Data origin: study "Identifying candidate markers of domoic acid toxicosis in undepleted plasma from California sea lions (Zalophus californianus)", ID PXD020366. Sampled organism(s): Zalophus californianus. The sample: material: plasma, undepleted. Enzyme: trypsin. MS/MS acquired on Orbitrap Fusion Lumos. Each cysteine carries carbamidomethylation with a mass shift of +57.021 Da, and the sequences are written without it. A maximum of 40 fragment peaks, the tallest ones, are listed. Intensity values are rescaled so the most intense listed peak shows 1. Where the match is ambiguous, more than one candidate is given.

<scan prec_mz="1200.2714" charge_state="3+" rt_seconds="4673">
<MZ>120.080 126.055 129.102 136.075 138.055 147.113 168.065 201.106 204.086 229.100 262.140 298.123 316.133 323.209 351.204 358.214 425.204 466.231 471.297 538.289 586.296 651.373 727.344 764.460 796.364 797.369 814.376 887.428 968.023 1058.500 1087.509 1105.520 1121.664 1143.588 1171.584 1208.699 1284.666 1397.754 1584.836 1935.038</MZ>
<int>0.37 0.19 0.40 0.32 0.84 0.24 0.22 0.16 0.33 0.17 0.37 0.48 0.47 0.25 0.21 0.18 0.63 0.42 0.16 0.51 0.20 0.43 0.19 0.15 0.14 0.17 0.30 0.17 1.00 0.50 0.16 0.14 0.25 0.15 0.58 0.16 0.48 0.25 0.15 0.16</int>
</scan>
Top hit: GTEAAGATFVEAIPMSMPPGVDFNSPFLIIIYDK (confidence 90%)
Share of listed intensity explained: 62% | Cleavages seen: 11 of 33 | From protein: Alpha-1-antitrypsin (LOC113909083, A0A6P9FKJ0) | Observed mass: 3597.792 Da
Fragment ions: y1 147.113, y2 262.140, y3 425.204, y4 538.289, y5 651.373, y6 764.460, y9 1121.664, y10 1208.699, y13 1584.836, y17 1935.038, y17^2 968.023, b12 1105.520, y1-18 129.102, b10-18 887.428, b12-18 1087.509, int. PM-28 201.106, int. PM 229.100, int. PMS-18 298.123, int. PMS 316.133, int. PPGV 351.204, int. PFL 358.214, int. PPGVD 466.231, int. PFLI 471.297, imm. F 120.080, imm. Y 136.075